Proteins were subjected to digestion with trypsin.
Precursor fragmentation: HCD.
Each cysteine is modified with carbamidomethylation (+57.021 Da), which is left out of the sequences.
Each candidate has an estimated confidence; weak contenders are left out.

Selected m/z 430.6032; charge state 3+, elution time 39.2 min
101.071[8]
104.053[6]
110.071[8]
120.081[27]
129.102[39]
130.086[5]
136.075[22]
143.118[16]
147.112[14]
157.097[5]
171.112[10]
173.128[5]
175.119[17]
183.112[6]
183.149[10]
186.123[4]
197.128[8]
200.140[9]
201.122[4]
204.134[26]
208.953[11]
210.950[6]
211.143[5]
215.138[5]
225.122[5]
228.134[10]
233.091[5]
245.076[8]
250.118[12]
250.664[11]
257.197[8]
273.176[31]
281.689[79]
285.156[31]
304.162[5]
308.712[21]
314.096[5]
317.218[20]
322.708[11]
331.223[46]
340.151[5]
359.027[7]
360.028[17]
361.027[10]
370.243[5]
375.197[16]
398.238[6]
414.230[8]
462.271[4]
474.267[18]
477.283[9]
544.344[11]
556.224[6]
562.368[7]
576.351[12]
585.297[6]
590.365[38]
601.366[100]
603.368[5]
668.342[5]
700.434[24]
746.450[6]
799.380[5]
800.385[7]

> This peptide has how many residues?
Its length is 12 residues.

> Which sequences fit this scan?
KKGYIVGINLGK (prob. 99%)

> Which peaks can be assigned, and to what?
b2 2+ (129.102), y1-NH3 (130.086), imm(Y) (136.075), y1 (147.112), y2-H2O (186.123), y2 (204.134), b2 (257.197), internal-GIN (285.156), y3 (317.218), internal-GINL (398.238), y4-NH3 (414.230), internal-KGYI (462.271), b4 (477.283), y5 (544.344), a5 (562.368), b5 (590.365), y6 (601.366), y7 (700.434), b7 (746.450)

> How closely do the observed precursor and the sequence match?
That is an error of +0.8 ppm, since the calculated m/z is 430.6028.

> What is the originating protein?
Testis-specific serine/threonine-protein kinase 2 (TSSK2, Q96PF2), residues 9 to 20.